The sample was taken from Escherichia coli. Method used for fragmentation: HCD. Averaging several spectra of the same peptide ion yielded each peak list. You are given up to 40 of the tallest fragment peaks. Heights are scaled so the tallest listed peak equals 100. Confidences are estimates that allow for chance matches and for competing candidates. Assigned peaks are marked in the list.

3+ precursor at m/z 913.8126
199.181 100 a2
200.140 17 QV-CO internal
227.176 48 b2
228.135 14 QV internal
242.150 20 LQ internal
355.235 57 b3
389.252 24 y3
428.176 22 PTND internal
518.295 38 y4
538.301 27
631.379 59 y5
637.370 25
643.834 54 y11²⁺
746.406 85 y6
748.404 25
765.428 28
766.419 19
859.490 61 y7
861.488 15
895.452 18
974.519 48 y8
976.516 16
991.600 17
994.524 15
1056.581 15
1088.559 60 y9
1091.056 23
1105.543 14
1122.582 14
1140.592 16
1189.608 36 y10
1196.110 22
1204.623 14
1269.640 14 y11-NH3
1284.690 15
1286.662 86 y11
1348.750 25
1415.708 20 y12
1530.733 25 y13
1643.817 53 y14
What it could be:
- LLQVGGNM(cam)LLLDEPTNDLDIETLR (confidence 99%)
PTMs: carbamidomethylation on M8
Intensity explained: 72%
Bond coverage: 14 of 23
Protein match: Energy-dependent translational throttle protein EttA (ettA, P0A9W3)
Residues: 458-481
Taxon: Escherichia coli
Order not fixed by the main ion series: V4-L10, T22-R24